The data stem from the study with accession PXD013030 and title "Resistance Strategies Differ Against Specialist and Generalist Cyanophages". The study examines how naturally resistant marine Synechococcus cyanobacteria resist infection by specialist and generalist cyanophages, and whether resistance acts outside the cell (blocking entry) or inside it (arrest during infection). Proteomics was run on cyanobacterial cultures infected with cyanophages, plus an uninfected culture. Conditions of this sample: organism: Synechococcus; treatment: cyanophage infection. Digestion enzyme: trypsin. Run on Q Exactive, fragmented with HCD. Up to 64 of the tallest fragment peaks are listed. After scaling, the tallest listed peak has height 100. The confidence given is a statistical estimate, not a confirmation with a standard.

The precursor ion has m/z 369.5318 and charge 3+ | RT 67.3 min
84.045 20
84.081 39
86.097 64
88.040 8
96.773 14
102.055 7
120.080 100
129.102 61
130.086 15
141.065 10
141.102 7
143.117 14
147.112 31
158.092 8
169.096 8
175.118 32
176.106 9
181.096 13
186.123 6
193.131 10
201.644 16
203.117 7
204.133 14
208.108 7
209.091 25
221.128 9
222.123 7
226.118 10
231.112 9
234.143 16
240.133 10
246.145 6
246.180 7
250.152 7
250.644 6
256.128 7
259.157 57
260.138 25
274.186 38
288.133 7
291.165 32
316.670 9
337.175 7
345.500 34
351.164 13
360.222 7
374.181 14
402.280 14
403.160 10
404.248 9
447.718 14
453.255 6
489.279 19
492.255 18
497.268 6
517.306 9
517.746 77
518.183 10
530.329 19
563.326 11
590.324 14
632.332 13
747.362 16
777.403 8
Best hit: SNKPE(cam)FISK
Confidence: 25%
Other possibilities: SNK(cam)PEFISK (confidence 20%); anything else (confidence 55%)
Observed mass: 1105.574 Da
Fragment ions for the leading candidate:
120.080 → imm(F)
86.097 → imm(L/I)
129.102 → y1-H2O
84.081 → imm(K-NH3)
147.112 → y1
234.143 → y2
130.086 → y1-NH3
777.403 → y6
453.255 → y7²⁺